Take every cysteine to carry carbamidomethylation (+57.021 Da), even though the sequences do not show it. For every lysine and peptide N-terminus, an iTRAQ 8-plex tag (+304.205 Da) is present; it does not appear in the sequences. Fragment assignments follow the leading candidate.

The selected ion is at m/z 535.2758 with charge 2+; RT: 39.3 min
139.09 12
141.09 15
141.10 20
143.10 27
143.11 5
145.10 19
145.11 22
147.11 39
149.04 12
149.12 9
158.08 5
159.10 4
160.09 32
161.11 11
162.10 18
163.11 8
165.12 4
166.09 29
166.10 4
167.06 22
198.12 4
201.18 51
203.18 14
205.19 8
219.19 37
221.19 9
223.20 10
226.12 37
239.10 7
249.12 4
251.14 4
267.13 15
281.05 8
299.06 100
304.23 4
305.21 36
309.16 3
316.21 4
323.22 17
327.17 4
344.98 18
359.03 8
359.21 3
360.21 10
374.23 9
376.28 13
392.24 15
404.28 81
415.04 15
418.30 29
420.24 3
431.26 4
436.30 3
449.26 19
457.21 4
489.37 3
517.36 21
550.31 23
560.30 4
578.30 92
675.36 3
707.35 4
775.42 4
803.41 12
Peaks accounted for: 166.09 (y1), 267.13 (y2), 392.24 (b1), 449.26 (b2), 578.30 (b3), 675.36 (b4), 803.41 (b5), 249.12 (y2-H2O), 431.26 (b2-H2O), 560.30 (b3-H2O), 550.31 (a3), 775.42 (a5), 309.16 (int PQT-H2O), 327.17 (int PQT), 305.21 (intact tag)
What it could be: {"SGEPQTF": "very strong, 98%"}
Chemical formula: C40[13C]7H72N11[15N]O16; Calculated mass: 1068.5394 Da; Precursor error: -2.2 ppm; Backbone bonds with an ion: 6 of 6; Source protein: Integrin beta-1 (ITGB1, P05556); Specificity: one end was not made by the enzyme

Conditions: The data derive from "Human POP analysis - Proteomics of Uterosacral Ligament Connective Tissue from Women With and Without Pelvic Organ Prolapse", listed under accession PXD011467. Sample: Homo sapiens. The study looks for proteins that differ in uterosacral ligament connective tissue between women with pelvic organ prolapse and control women. Tissue from four prolapse patients and four controls was labelled with iTRAQ, and the labelled samples were pooled and analysed together; candidates were checked by western blot. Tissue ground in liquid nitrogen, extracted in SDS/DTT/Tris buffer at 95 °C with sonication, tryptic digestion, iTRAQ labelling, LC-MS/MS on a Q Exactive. The sample: material: uterosacral ligament connective tissue. The digest was prepared with trypsin. Acquisition instrument: Q Exactive.